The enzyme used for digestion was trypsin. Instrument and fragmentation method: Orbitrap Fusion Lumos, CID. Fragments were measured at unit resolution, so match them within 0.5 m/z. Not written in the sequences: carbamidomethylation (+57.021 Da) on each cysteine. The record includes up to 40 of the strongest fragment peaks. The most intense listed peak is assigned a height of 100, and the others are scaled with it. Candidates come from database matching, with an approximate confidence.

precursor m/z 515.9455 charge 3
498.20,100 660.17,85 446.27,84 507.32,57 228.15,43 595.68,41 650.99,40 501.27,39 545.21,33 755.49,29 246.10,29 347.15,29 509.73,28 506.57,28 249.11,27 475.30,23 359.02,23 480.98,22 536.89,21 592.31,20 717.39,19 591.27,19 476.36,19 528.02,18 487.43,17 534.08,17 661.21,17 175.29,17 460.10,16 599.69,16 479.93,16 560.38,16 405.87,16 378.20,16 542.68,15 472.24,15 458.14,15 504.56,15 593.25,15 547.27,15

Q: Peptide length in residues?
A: 15 residues.

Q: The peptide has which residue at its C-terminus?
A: R = arginine.

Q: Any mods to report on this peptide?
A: No, nothing to report.

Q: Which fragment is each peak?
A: b2 (228.15) | y2 (246.10) | y3 (359.02) | y4 (446.27) | b4 (458.14) | b5-NH3 (498.20) | b10++ (501.27) | y5 (545.21) | y12++ (595.68) | b13++ (650.99) | y6 or y13++ (660.17)

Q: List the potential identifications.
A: INETGKGSVDVSLAR
Match probability: 99%
Competing matches: -

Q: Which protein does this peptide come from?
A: Lipoprotein (H641_04819, U1FCS0), residues 196 to 210 (shared; other genes: 1).

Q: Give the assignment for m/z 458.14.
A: m/z 458.14 is assigned as b4, that is, the first 4 residues (INET), charge 1+.

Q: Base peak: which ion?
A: mz=498.20; ion=b5-NH3; description=the first 5 residues (INETG), charge 1+ after loss of ammonia